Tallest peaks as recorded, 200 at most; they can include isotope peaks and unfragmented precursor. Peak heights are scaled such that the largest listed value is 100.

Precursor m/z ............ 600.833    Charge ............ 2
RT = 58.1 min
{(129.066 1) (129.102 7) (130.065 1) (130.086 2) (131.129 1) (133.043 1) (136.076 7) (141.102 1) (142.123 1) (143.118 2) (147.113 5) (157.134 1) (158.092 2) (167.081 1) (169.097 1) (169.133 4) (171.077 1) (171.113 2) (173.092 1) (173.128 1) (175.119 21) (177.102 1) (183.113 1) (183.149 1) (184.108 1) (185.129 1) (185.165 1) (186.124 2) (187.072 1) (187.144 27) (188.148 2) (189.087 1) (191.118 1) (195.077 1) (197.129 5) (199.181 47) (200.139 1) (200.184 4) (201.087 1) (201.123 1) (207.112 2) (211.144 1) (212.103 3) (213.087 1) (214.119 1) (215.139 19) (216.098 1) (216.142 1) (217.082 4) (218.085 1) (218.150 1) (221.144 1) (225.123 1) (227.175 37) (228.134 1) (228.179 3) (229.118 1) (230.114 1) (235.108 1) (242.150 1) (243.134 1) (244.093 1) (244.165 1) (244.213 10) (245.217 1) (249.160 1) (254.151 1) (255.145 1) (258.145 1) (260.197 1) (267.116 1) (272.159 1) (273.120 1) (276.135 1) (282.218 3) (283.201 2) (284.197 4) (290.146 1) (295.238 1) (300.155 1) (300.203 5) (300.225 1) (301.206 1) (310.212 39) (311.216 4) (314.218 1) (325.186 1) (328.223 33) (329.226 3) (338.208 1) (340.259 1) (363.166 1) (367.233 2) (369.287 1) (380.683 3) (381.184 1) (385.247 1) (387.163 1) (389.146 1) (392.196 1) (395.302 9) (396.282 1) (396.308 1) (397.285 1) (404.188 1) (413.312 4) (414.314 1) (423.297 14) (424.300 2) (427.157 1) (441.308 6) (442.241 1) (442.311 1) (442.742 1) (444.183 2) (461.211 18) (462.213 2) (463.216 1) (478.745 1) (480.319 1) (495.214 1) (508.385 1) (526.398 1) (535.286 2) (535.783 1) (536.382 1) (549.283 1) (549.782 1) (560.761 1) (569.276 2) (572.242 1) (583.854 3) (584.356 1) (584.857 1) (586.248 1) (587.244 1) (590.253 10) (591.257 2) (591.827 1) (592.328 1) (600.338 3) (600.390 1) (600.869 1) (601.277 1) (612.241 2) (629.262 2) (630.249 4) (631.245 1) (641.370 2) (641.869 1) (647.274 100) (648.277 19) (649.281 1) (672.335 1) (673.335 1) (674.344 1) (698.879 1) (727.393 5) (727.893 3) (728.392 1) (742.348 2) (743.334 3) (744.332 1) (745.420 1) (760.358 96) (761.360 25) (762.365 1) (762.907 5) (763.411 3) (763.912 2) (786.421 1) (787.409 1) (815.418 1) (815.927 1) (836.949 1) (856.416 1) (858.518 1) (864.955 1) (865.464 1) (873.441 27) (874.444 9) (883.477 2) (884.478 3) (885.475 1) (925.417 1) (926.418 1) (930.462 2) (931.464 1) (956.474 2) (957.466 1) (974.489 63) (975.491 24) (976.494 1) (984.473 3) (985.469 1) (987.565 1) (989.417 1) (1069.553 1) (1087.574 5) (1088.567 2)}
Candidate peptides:
* LLTIIGEGNDR (0.99)
Mods: none | Theoretical neutral mass: 1199.6510 Da | Backbone bonds with an ion: 10 of 10 | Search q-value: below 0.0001 | From protein: Proteasome subunit beta (EHI_078710, C4M4F3) | Observed mass: 1199.651 Da | Order not fixed by the main ion series: none
Peaks accounted for: 143.118 [internal-IG-CO], 158.092 [y1-NH3], 171.113 [internal-IG], 175.119 [y1], 187.072 [internal-GE], 187.144 [internal-LT-CO], 188.148 [internal-LT-CO M+1], 197.129 [internal-LT-H2O], 199.181 [a2], 200.184 [a2 M+1], 215.139 [internal-LT], 216.142 [internal-LT M+1], 227.175 [b2], 228.179 [b2 M+1], 244.093 [internal-GEG], 273.120 [y2-NH3], 284.197 [internal-IIG], 290.146 [y2], 300.155 [internal-IGE], 300.225 [a3], 310.212 [b3-H2O], 311.216 [b3-H2O M+1], 328.223 [b3], 329.226 [b3 M+1], 380.683 [y7++], 381.184 [y7++ M+1], 385.247 [internal-TIIG], 387.163 [y3-NH3], 404.188 [y3], 413.312 [a4], 414.314 [a4 M+1], 423.297 [b4-H2O], 424.300 [b4-H2O M+1], 441.308 [b4], 442.311 [b4 M+1], 444.183 [y4-NH3], 461.211 [y4], 462.213 [y4 M+1], 463.216 [y4 M+2], 478.745 [y9-H2O++], 535.286 [y10-H2O++], 535.783 [y10-H2O++ M+1], 536.382 [b5-H2O], 572.242 [y5-H2O], 590.253 [y5], 591.257 [y5 M+1], 591.827 [precursor-H2O++], 592.328 [precursor-H2O++ M+1], 629.262 [y6-H2O], 630.249 [y6-NH3], 647.274 [y6], 648.277 [y6 M+1], 649.281 [y6 M+2], 742.348 [y7-H2O], 743.334 [y7-NH3], 744.332 [y7-NH3 M+1], 760.358 [y7], 761.360 [y7 M+1], 762.365 [y7 M+2], 856.416 [y8-NH3], 873.441 [y8], 874.444 [y8 M+1], 956.474 [y9-H2O], 957.466 [y9-NH3], 974.489 [y9], 975.491 [y9 M+1], 976.494 [y9 M+2], 1087.574 [y10]

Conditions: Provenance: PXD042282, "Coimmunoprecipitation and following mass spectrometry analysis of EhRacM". Species sampled: Entamoeba histolytica HM-1:IMSS. Sample conditions: strain: HM-1:IMSS; material: trophozoites; genotype: HA-EhRacM overexpression; treatment: DSP crosslinking; medium: BIS medium; extract: anti-HA co-immunoprecipitation eluate. Protease: trypsin. Spectra from Orbitrap Fusion Lumos.